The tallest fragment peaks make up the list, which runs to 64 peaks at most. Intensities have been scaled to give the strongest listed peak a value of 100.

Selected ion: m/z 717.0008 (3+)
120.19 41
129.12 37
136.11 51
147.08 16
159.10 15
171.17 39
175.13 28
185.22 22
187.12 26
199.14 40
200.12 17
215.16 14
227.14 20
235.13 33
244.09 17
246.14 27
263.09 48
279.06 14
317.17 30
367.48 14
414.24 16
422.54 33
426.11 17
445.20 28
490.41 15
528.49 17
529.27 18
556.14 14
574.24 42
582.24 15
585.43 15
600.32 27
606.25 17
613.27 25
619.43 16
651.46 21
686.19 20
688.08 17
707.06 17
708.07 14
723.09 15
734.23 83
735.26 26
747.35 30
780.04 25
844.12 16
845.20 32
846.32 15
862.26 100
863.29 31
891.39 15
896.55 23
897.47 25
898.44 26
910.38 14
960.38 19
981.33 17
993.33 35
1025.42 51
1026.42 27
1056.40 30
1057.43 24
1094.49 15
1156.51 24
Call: KATLSVFYDMMQC[Carbamidomethyl]EQAAR
Confidence: 0.99
Calculated mass: 2147.9802 Da
Precursor error: +0.2 ppm
Intensity explained: 44%
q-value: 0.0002
Source protein: Sponge, isoform E (spg, Q9VAS8)
Location: 1099-1116
Assignments:
| m/z | ion |
|---|---|
| 120.19 | immonium F |
| 136.11 | immonium Y |
| 159.10 | y3(2+) |
| 175.13 | y1 |
| 246.14 | y2 |
| 317.17 | y3 |
| 414.24 | b4 |
| 445.20 | y4 |
| 574.24 | y5 |
| 582.24 | b6-18 |
| 600.32 | b6 |
| 734.23 | y6 |
| 735.26 | y6 isotope |
| 747.35 | b7 |
| 862.26 | y7 |
| 863.29 | y7 isotope |
| 910.38 | b8 |
| 993.33 | y8 |
| 1025.42 | b9 |
| 1026.42 | b9 isotope |
| 1156.51 | b10 |

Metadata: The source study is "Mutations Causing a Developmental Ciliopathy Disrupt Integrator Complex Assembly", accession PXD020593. Species in the dataset: Drosophila melanogaster and Homo sapiens. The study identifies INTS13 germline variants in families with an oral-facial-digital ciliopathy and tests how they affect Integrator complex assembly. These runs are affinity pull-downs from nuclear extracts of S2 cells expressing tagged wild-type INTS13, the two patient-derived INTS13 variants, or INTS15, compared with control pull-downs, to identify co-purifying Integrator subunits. The digesting enzyme was trypsin. Spectra were acquired on Orbitrap Fusion. MS2 resolution: low (0.5 m/z tolerance).